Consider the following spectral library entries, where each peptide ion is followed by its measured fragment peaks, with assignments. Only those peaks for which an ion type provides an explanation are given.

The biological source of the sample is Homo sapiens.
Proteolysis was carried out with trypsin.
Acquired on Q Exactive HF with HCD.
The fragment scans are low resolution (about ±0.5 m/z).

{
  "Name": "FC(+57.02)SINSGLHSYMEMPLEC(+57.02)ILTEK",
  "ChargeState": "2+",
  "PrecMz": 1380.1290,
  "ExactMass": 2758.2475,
  "masses": [129.10, 147.19, 258.10, 276.14, 280.19, 308.18, 377.18, 395.17, 490.24, 585.31, 603.43, 699.43, 763.59, 892.45, 1016.40, 1085.47, 1102.56, 1248.56, 1266.55, 1362.59, 1397.60, 1526.58],
  "heights": [24, 30, 34, 35, 16, 30, 100, 40, 64, 29, 21, 14, 40, 20, 34, 17, 51, 17, 25, 16, 23, 22],
  "ann": ["y1-H2O", "y1", "y2-H2O", "y2", "a2", "b2", "y3", "b3", "y4", "y5-H2O", "y5", "b12++", "y6", "y7", "b9", "b10-H2O", "y9", "b11-H2O", "b11", "y11", "b12", "b13"]
}
Chance of being right: 0.99

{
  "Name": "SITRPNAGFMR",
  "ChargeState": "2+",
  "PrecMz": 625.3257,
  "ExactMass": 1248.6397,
  "masses": [173.18, 175.22, 201.13, 289.12, 396.73, 458.08, 510.28, 564.26, 581.29, 616.20, 792.37, 793.38, 797.41, 944.43],
  "heights": [65, 52, 20, 12, 26, 18, 15, 18, 16, 27, 100, 23, 26, 33],
  "ann": ["a2", "y1", "b2", "y2-NH3", "y7++", "b4", "y4", "y5-NH3", "y5", "prec-H2O++", "y7", "y7 iso1", "b8", "b9"]
}
Chance of being right: 0.99

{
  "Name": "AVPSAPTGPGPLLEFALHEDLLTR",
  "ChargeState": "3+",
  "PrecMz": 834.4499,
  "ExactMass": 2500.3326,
  "masses": [171.10, 175.14, 355.18, 502.29, 862.72, 883.46, 911.07, 939.48, 1038.63, 1067.45, 1214.58, 1343.66],
  "heights": [73, 49, 69, 34, 36, 56, 62, 37, 34, 36, 100, 52],
  "ann": ["b2", "y1", "b4", "y4", "y15++", "y7", "y16++", "y17++", "y19++", "y9", "y10", "y11"]
}
Chance of being right: 0.99

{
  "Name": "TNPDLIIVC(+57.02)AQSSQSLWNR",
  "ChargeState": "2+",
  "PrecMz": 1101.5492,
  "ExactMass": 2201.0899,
  "masses": [175.17, 216.23, 272.21, 410.15, 411.15, 428.08, 475.27, 523.25, 524.23, 541.30, 654.35, 675.31, 890.34, 977.35, 1105.61, 1176.51, 1336.60, 1435.61, 1436.61, 1548.75],
  "heights": [23, 36, 19, 17, 51, 25, 18, 20, 35, 30, 18, 16, 21, 29, 31, 35, 100, 77, 14, 31],
  "ann": ["y1", "b2", "y2-NH3", "b4-H2O", "b4-NH3", "b4", "y3", "b5-H2O", "b5-NH3", "b5", "b6", "y5", "y7", "y8", "y9", "y10", "y11", "y12", "y12 iso1", "y13"]
}
Chance of being right: 0.99